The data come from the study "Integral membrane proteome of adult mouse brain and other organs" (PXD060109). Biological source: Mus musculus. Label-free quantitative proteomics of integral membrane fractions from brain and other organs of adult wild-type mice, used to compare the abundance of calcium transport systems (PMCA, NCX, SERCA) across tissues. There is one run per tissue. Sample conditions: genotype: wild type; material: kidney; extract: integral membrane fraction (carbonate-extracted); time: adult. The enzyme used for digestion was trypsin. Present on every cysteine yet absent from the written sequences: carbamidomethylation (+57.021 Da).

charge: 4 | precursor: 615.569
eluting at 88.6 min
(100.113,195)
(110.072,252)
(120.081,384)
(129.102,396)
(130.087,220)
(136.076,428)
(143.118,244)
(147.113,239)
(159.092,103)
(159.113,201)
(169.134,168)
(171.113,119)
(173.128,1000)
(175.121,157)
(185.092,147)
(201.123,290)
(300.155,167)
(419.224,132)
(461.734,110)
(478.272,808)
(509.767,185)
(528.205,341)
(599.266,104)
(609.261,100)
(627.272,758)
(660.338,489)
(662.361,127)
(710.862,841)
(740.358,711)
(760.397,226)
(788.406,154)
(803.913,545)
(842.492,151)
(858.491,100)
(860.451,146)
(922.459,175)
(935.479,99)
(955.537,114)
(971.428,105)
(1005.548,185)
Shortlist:
- HSSTDVLLSVTGEQYGRPISGQK | very high, 99%
Molecular formula: C105H171N31O37
Share of listed intensity explained: 68%
Backbone bonds with an ion: 11 of 22
Protein: Stromal cell-derived factor 2 (Sdf2, Q9DCT5)
Observed mass: 2458.247 Da
Order not shown by the fragments: H1-D5, G12-Q14, G16-I19, S20-Q22
Marked peaks:
(100.113,195) <?>
(110.072,252) <immonium H>
(120.081,384) <?>
(129.102,396) <y1-H2O>
(130.087,220) <y1-NH3>
(136.076,428) <immonium Y>
(143.118,244) <?>
(147.113,239) <y1>
(159.092,103) <?>
(159.113,201) <?>
(169.134,168) <?>
(171.113,119) <?>
(173.128,1000) <int LS-CO>
(175.121,157) <?>
(185.092,147) <?>
(201.123,290) <int LS>
(300.155,167) <?>
(419.224,132) <y4>
(461.734,110) <b9-H2O++>
(478.272,808) <?>
(509.767,185) <?>
(528.205,341) <b5>
(599.266,104) <?>
(609.261,100) <b6-H2O>
(627.272,758) <b6>
(660.338,489) <y12++>
(662.361,127) <?>
(710.862,841) <y13++>
(740.358,711) <b7>
(760.397,226) <y14++>
(788.406,154) <?>
(803.913,545) <y15++>
(842.492,151) <y8>
(858.491,100) <?>
(860.451,146) <y16++>
(922.459,175) <b9-H2O>
(935.479,99) <?>
(955.537,114) <?>
(971.428,105) <?>
(1005.548,185) <y9>